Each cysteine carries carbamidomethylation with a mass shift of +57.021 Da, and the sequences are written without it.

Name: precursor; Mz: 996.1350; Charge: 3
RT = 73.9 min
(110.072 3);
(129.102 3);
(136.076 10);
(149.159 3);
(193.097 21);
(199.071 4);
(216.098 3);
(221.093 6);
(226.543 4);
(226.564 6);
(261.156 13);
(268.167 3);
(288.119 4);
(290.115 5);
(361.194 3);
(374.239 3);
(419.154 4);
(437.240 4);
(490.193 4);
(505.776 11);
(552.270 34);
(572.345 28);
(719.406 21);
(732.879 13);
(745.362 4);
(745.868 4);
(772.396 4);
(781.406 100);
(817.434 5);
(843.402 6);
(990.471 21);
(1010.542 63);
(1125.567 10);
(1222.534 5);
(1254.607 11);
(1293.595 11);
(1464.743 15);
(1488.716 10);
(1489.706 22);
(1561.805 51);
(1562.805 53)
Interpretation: GYSEANTMSNVEAAPPIEDPGHFPTLGGK
Estimated probability: 90%
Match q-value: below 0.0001
Source protein: Hyaluronan/mRNA-binding protein domain-containing protein (LOC101255921, A0A3Q7EJL3)
Measured neutral mass: 2985.383 Da
Order not shown by the fragments: G1-Y2, S3-A14, P16-I17, P20-H22, P24-T25, G27-K29
Peaks accounted for:
imm(H)	110.072
y1-H2O	129.102
imm(Y)	136.076
a2	193.097
int NT	216.098
b2	221.093
y3	261.156
int SEA	288.119
b3-H2O	290.115
y4	374.239
b4-H2O	419.154
int PPIE	437.240
b5-H2O	490.193
y10++	505.776
int PPIED	552.270
y6	572.345
y7	719.406
y14++	732.879
y15-H2O++	772.396
y15++	781.406
p-NH3+++	990.471
y10	1010.542
y11	1125.567
y12	1254.607
y14	1464.743
y15	1561.805
y15 iso1	1562.805

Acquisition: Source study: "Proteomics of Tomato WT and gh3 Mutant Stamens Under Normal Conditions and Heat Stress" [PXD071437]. The sample was prepared from Solanum lycopersicum. Conditions of this sample: strain: Micro-Tom; material: stamens from 10 mm floral buds. Digestion of the proteins employed trypsin. Source instrument: Q Exactive.